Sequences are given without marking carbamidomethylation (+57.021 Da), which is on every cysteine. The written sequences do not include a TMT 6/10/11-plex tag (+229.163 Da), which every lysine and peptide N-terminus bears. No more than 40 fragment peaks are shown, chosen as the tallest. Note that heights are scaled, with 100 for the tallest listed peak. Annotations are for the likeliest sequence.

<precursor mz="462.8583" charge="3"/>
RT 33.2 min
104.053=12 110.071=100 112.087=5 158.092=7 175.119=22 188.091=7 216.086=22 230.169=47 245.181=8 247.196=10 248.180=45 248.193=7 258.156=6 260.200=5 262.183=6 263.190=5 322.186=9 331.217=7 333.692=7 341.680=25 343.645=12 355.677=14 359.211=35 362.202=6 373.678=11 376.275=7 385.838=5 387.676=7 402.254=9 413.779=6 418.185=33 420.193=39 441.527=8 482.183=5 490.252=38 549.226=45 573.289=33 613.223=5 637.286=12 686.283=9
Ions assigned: 175.119 y1; 482.183 y3; 613.223 y4; 359.211 b1; 490.252 b2; 637.286 b3; 387.676 b4 2+; 158.092 y1-NH3; 258.156 y2-CH4SO; 418.185 y3-CH4SO; 549.226 y4-CH4SO; 686.283 y5-CH4SO; 573.289 b3-CH4SO; 331.217 a1; 441.527 prec-CH4SO 3+; 104.053 imm M; 110.071 imm H; 112.087 imm R-NH3; 230.169 whole tag
Match: EMM[Oxidation]HMCM[Oxidation]R
Chance of being right: 0.85
Runners-up: EMM[Oxidation]HM[Oxidation]CMR - 0.10
Mods: oxidation on M3 and oxidation on M7
Chemical formula: C50[13C]4H92N15[15N]O16S5
Explained intensity: 62%
Backbone bonds with an ion: 6 of 7
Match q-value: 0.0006
Order not fixed by the main ion series: C6-M7

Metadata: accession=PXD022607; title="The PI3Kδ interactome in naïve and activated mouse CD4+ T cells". Derived from Mus musculus. Digestion enzyme: trypsin. MS2 spectra: HCD, acquired on Q Exactive Plus.